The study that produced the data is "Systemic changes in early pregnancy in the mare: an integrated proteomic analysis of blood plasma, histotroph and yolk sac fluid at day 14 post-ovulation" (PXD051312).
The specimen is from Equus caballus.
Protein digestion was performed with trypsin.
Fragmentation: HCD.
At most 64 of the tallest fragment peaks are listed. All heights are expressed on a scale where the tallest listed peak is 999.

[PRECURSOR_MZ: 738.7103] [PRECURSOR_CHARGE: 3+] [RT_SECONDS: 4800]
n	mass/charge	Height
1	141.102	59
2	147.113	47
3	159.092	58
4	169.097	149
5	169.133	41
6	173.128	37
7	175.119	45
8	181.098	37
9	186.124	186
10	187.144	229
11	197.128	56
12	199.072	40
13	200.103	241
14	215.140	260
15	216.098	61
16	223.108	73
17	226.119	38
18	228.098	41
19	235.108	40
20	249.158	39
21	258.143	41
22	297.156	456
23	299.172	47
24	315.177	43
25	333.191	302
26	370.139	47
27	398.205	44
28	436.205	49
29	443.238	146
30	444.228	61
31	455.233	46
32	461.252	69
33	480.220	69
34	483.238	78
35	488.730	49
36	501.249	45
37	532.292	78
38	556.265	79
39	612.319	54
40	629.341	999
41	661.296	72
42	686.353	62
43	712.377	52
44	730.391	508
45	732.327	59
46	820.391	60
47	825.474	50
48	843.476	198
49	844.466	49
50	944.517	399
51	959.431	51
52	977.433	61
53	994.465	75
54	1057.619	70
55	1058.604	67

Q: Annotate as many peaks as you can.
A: 147.113 -> y1+ +K; 333.191 -> y2+ +W; 461.252 -> y3+ +Q; 532.292 -> y4+ +A; 629.341 -> y5+ +P; 315.177 -> y5++; 730.391 -> y6+ +T; 843.476 -> y7+ +L; 944.517 -> y8+ +T; 1057.619 -> y9+ +L; 216.098 -> b2+ +QS; 820.391 -> b8+; 994.465 -> b10+ +SS; 443.238 -> y3-H2O+; 444.228 -> y3-NH3+; 612.319 -> y5-NH3+; 712.377 -> y6-H2O+; 825.474 -> y7-H2O+; 199.072 -> b2-NH3+; 370.139 -> b4-NH3+; 661.296 -> b6-NH3+; 732.327 -> b7-NH3+; 977.433 -> b10-NH3+; 488.730 -> b10-H2O++; 141.102 -> internal-PA-CO; 169.097 -> internal-PA; 186.124 -> internal-GK; 187.144 -> internal-LT-CO; 197.128 -> internal-LT-H2O; 200.103 -> internal-AQ; 215.140 -> internal-LT; 235.108 -> internal-YA; 297.156 -> internal-PAQ; 398.205 -> internal-TPAQ; 483.238 -> internal-PAQW; 159.092 -> W immonium

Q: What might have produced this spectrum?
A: QSNGKYAASSYLTLTPAQWK
How sure: high, 99%